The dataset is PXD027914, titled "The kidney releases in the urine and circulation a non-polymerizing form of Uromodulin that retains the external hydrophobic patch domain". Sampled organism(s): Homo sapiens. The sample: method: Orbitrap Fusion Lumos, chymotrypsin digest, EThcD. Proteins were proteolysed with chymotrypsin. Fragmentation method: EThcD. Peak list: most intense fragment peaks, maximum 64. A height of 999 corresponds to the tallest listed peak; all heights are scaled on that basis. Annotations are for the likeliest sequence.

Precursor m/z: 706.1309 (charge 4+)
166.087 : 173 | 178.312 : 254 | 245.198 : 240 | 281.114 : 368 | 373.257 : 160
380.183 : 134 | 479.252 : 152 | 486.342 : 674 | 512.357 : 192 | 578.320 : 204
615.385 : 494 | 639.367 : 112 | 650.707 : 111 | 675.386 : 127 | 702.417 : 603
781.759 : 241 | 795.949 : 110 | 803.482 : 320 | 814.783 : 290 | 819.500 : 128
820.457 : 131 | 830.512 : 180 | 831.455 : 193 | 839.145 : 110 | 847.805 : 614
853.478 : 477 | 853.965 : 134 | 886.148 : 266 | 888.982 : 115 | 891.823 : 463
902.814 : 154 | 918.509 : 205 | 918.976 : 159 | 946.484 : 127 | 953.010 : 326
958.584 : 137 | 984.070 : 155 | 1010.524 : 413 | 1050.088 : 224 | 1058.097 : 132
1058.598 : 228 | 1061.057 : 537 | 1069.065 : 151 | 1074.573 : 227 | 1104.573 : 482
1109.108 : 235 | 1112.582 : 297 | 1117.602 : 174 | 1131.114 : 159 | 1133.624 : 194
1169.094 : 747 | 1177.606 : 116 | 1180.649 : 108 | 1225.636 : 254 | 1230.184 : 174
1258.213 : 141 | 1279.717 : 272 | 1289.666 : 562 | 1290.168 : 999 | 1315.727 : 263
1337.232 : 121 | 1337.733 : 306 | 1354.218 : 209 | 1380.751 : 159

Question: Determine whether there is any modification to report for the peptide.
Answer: No, there is none to report.

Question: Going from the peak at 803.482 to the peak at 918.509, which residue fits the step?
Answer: A difference of 115.027 is observed; it matches aspartate (D), residue mass 115.027.

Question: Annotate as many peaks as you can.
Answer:
mz,ion
1290.168,z24²⁺ 13C
1169.094,z22²⁺
486.342,c4
847.805,b24³⁺
702.417,c6
1289.666,z24²⁺
1061.057,z20²⁺
615.385,c5
1104.573,z21²⁺
853.478,c24³⁺
891.823,c25³⁺
1010.524,c19²⁺
281.114,y2
953.010,c18²⁺
803.482,z7
1337.733,c25²⁺ 13C
1112.582,y21²⁺
814.783,b23³⁺
1279.717,c24²⁺
886.148,b25³⁺
1225.636,z23²⁺
781.759,b22³⁺
245.198,c2
1074.573,c20²⁺
918.509,z8
578.320,y5
1133.624,y11
830.512,c7
1230.184,c23²⁺
1117.602,z11
166.087,y1
373.257,c3
1131.114,c21²⁺
918.976,y17²⁺
902.814,z25³⁺
479.252,y4
1069.065,y20²⁺
380.183,y3
820.457,c23³⁺
819.500,y7
946.484,z18²⁺
675.386,z6
1337.232,c25²⁺
888.982,c16²⁺
639.367,c11²⁺
795.949,c14²⁺
1180.649,c22²⁺

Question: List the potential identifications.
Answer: VKQIESKTAFQEALDAAGDKLVVVDF
Match probability: 0.99